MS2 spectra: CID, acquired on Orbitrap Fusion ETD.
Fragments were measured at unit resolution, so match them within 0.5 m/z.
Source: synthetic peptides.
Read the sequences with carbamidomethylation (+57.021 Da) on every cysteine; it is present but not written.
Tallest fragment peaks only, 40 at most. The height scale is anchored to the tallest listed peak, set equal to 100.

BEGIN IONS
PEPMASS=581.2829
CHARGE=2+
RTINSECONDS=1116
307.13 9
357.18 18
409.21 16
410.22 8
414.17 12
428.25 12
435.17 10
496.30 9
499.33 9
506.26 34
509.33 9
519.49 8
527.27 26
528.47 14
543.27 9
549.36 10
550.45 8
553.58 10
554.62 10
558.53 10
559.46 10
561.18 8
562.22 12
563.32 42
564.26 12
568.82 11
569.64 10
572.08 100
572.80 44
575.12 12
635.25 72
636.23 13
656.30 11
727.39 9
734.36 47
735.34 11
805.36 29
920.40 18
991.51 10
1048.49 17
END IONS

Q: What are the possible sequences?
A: IGADAVEAQCK
Conf.: almost certain
Other possibilities: n/a

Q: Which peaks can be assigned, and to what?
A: 307.13 = y2+, 435.17 = y3+, 506.26 = y4+, 635.25 = y5+, 734.36 = y6+, 805.36 = y7+, 920.40 = y8+, 991.51 = y9+, 496.30 = y9++, 1048.49 = y10+, 357.18 = b4+, 428.25 = b5+, 527.27 = b6+, 656.30 = b7+, 727.39 = b8+, 509.33 = b6-H2O+, 572.08 = precursor-H2O++, 636.23 = y5+ M+1, 735.34 = y6+ M+1

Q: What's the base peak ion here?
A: m/z 572.08 is labelled precursor-H2O++, which refers to the whole peptide after loss of water.

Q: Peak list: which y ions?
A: y2, y3, y4, y5, y6, y7, y8, y9 and y10.

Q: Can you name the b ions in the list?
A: b4, b5, b6, b7 and b8.

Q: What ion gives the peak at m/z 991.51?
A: m/z 991.51 represents y9+, namely the last 9 residues (ADAVEAQCK), charge 1+.